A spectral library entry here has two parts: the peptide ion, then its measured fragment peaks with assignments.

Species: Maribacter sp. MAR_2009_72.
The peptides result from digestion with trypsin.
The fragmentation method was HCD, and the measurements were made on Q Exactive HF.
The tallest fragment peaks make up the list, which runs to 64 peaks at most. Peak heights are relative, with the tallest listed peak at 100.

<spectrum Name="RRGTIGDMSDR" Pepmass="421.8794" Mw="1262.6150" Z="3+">
<mz>104.05 110.07 112.09 116.07 120.08 129.10 130.09 136.08 145.10 147.11 158.09 173.09 173.13 175.12 201.12 206.22 209.14 210.16 213.36 213.39 237.14 239.09 267.11 276.17 278.69 280.46 290.15 304.09 330.20 333.19 342.72 377.18 378.71 404.19 407.21 415.87 416.21 436.24 454.25 461.28 489.26 490.26 508.22 545.26 554.27 567.34 576.31 577.30 596.27 602.79 603.30 604.28 605.29 623.26 659.38 667.35 680.27 703.35 704.35 706.35 719.31 739.38 774.41 960.47</mz>
<relInt>11 100 7 6 9 40 9 5 5 15 13 6 48 81 6 4 38 4 4 10 19 4 7 4 4 4 4 6 8 5 5 12 45 6 12 8 15 5 18 5 8 18 27 26 9 5 10 10 4 11 4 15 38 6 7 4 16 10 44 8 5 8 7 4</relInt>
<annotation>"imm(M)" "" "imm(R-17)" "" "" "" "" "" "" "" "y1-17" "" "" "y1" "" "" "" "" "" "" "" "" "" "" "" "" "y2" "" "" "" "" "y3" "b7^2+" "" "" "parent-18^3+" "parent-17^3+" "" "b4-17" "" "" "" "y4" "b10^2+" "y10^2+" "b5-17" "" "" "" "" "" "" "" "" "" "" "y6" "" "" "" "" "b7-17" "" ""</annotation>
</spectrum>
Match confidence: 99%

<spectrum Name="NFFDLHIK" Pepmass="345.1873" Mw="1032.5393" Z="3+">
<mz>72.08 84.08 85.64 86.10 87.06 89.06 107.03 110.07 113.49 117.04 120.08 129.10 130.06 133.09 141.10 147.11 175.09 175.12 200.07 201.12 203.81 211.87 234.12 251.15 255.67 256.17 260.19 304.07 304.11 305.13 313.19 328.16 328.20 333.84 347.14 366.18 386.72 391.23 397.26 490.16 625.36</mz>
<relInt>8 14 7 39 16 17 6 23 6 10 100 14 9 15 9 16 10 35 11 11 7 6 16 16 16 7 8 14 14 11 32 17 8 11 8 14 14 12 18 8 17</relInt>
<annotation>"" "imm(K-17)" "" "imm(L/I)" "a1" "" "" "imm(H)" "" "" "imm(F)" "y1-18" "" "" "" "y1" "" "" "" "" "" "" "a2" "int LH" "y4^2+" "" "y2" "" "" "" "y5^2+" "" "" "" "" "int DLH" "y6^2+" "" "y3" "" "y5"</annotation>
</spectrum>
Match confidence: 99%

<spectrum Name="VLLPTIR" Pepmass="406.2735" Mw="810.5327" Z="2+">
<mz>70.07 72.08 74.06 84.04 84.08 86.10 87.06 91.05 102.06 104.05 110.07 119.05 120.08 129.10 130.09 136.08 147.11 157.13 159.09 169.13 175.09 175.12 177.10 185.13 185.16 187.14 192.10 197.13 199.11 199.18 201.12 202.08 213.16 213.39 215.14 217.14 230.08 233.16 237.12 240.13 243.66 245.13 248.65 265.12 288.20 303.22 304.10 305.19 343.16 359.24 362.71 367.70 389.25 404.25 411.22 419.73 468.29 469.28 476.27 486.30 496.30 599.38 609.38 712.46</mz>
<relInt>10 23 7 3 4 100 2 3 1 4 5 3 13 6 6 44 3 11 2 9 2 11 2 7 38 16 11 3 2 2 2 2 38 2 3 6 3 2 5 2 14 2 6 2 2 1 2 3 2 8 2 2 3 2 2 4 2 4 3 45 7 14 2 2</relInt>
<annotation>"imm(P)" "imm(V)" "imm(T)" "" "" "imm(L/I)" "" "" "" "" "" "" "" "" "" "" "" "" "" "" "" "y1" "" "" "a2" "int TI-28" "" "int TI-18" "int PT" "" "" "" "b2" "" "int TI" "" "" "" "" "" "y4^2+" "" "" "" "y2" "" "" "" "" "" "" "" "y3" "" "" "" "y4-18" "y4-17" "" "y4" "" "y5" "" "y6"</annotation>
</spectrum>
Match confidence: 99%

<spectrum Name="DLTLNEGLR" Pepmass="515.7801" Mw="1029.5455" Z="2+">
<mz>72.08 74.06 84.04 84.08 86.10 88.04 102.06 110.07 116.07 120.08 129.10 130.09 136.08 147.11 156.10 169.13 173.13 175.12 177.10 183.11 187.14 197.13 199.11 199.18 201.10 201.12 201.14 211.14 215.14 226.16 229.09 229.12 229.16 231.10 239.14 244.09 244.17 249.16 266.15 274.19 275.19 284.16 294.18 304.08 312.15 312.19 326.17 330.17 344.18 345.22 397.24 460.25 474.26 571.28 573.33 588.31 606.26 686.42 701.39 758.41 802.44 827.46 829.47 916.50</mz>
<relInt>7 7 5 7 62 6 3 3 19 10 17 3 12 5 4 7 4 14 3 12 21 4 4 3 3 100 3 4 9 3 3 29 3 4 3 3 8 3 2 27 3 5 3 4 16 3 13 9 5 15 5 6 10 7 17 55 3 11 35 3 49 3 6 5</relInt>
<annotation>"" "imm(T)" "imm(E-18)" "" "imm(L/I)" "a1" "imm(E)" "" "" "" "" "" "" "" "" "" "" "y1" "" "" "int LT-28" "int LT-18" "" "" "" "a2" "" "" "int LT" "" "" "b2" "" "" "" "int NE" "" "" "" "" "" "" "" "" "b3-18" "" "" "b3" "" "y3" "" "" "y4" "y5-17" "" "y5" "" "" "y6" "" "y7" "" "" ""</annotation>
</spectrum>
Match confidence: 99%

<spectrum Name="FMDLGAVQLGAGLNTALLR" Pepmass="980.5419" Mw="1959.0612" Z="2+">
<mz>136.08 175.12 201.12 203.12 226.12 228.13 242.15 251.12 279.12 285.16 286.14 288.20 339.20 357.18 384.22 394.14 398.24 401.29 438.28 452.29 456.25 457.28 469.32 483.30 488.22 497.31 504.26 551.36 564.25 568.38 572.32 573.37 590.26 596.38 607.29 635.29 687.42 700.36 734.36 744.43 800.50 813.44 857.52 858.54 862.41 907.53 919.50 920.50 926.54 928.56 985.58 1098.66 1112.68 1208.72 1209.70 1226.72 1268.69 1325.79 1326.75 1327.67 1363.80 1396.83 1453.85 1681.97</mz>
<relInt>6 12 6 7 6 7 8 10 6 7 7 6 6 11 12 37 6 5 8 7 5 11 9 7 5 14 5 8 4 4 5 4 5 5 5 15 10 9 8 12 5 5 34 7 5 10 6 11 5 20 100 54 6 6 16 80 5 42 23 11 38 14 31 4</relInt>
<annotation>"" "y1" "" "" "" "int VQ" "int QL" "a2" "b2" "int GLN" "int DLG" "y2" "" "int DLGA" "" "b3" "int VQLG" "y3" "" "" "" "" "" "" "" "" "" "" "b5" "" "" "y5" "" "" "a6" "b6" "y6" "" "b7" "" "y7" "" "y8" "" "b8" "" "" "" "" "y9" "y10" "y11" "" "y12-18" "y12-17" "y12" "" "y13" "" "" "" "y14" "y15" "y17"</annotation>
</spectrum>
Match confidence: 99%